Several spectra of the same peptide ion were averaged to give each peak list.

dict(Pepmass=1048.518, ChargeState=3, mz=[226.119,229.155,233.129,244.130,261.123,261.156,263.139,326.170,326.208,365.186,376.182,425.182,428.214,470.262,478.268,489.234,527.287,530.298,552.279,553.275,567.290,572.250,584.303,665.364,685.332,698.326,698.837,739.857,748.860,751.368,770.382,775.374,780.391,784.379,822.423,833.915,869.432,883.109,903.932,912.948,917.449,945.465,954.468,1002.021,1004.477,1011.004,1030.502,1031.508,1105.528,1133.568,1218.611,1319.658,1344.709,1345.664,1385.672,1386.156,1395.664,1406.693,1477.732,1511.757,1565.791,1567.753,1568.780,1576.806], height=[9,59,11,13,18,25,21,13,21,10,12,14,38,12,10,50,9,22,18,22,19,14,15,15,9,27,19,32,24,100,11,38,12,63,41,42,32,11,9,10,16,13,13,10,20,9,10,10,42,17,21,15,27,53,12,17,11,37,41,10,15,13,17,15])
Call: LENRTHAPVDFDTAVASTITSHDAGYINK
Reliability: 99%
Other contenders: none found
Formula: C136H211N39O47
Calculated mass: 3142.5320 Da
Share of listed intensity explained: 49%
Bonds covered: 16 of 28
Protein: Formate acetyltransferase 1 (pflB, P09373)
Residues: 64-92
Taxon: Escherichia coli
Order not shown by the fragments: L1-A7, P8-D10, F11-D12, A24-Y26, N28-K29
Peak labels: 244.130 = y2-NH3+; 261.156 = y2+; 567.290 = b10++; 665.364 = y6+; 739.857 = b13-H2O++; 748.860 = b13++; 775.374 = b14-H2O++; 780.391 = y7+; 784.379 = b14++; 822.423 = b7+; 833.915 = b15++; 869.432 = b16++; 903.932 = b17-H2O++; 912.948 = b17++; 917.449 = y8+; 954.468 = b18-H2O++; 1004.477 = y9+; 1011.004 = b19-H2O++; 1105.528 = y10+; 1133.568 = b10+; 1218.611 = y11+; 1319.658 = y12+; 1385.672 = b26++; 1386.156 = b26++ M+1; 1395.664 = b12+; 1406.693 = y13+; 1477.732 = y14+; 1567.753 = b14+; 1568.780 = b14+ M+1; 1576.806 = y15+

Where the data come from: The analysed material came from Escherichia coli. These are HCD spectra.